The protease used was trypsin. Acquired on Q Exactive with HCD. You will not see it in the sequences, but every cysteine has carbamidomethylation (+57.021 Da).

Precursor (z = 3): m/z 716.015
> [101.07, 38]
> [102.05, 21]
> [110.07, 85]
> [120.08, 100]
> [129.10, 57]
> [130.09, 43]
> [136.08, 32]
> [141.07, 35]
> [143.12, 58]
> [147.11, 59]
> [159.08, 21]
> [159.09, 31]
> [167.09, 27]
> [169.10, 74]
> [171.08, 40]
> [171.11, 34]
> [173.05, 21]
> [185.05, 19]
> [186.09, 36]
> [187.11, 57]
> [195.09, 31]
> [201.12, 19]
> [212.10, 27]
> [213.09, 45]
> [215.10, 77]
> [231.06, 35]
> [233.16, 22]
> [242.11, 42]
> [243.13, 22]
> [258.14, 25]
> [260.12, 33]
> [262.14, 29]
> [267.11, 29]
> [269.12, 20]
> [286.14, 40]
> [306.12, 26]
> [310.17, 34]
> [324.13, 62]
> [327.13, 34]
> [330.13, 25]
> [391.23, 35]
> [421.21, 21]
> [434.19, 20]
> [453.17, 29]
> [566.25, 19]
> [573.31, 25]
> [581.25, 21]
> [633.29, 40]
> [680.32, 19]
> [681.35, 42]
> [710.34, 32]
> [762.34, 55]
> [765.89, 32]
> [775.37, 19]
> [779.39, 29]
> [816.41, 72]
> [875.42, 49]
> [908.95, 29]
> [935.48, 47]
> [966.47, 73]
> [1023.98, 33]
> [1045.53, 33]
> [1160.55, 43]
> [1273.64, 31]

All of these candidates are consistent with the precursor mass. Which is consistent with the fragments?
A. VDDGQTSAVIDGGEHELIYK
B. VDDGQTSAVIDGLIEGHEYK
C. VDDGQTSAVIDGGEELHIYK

B, that is, VDDGQTSAVIDGLIEGHEYK. How many b and y ions match? 12 for A, 15 for B and 12 for C.

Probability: 0.99
Peak assignments: 101.07 imm. Q | 102.05 imm. E | 110.07 imm. H | 129.10 y1-H2O | 130.09 y1-NH3 | 136.08 imm. Y | 147.11 y1 | 187.11 a2 | 215.10 b2 | 242.11 int TSA-H2O | 258.14 int SAV | 260.12 int TSA | 286.14 int IDG | 306.12 int EGH-H2O | 310.17 y2 | 324.13 int EGH | 330.13 b3 | 421.21 y3-H2O | 453.17 int EGHE | 633.29 y5 | 710.34 precursor-NH3^3 | 762.34 y6 | 765.89 y14^2 | 816.41 y15^2 | 875.42 y7 | 908.95 y17^2 | 966.47 y18^2 | 1023.98 y19^2 | 1045.53 y9 | 1160.55 y10 | 1273.64 y11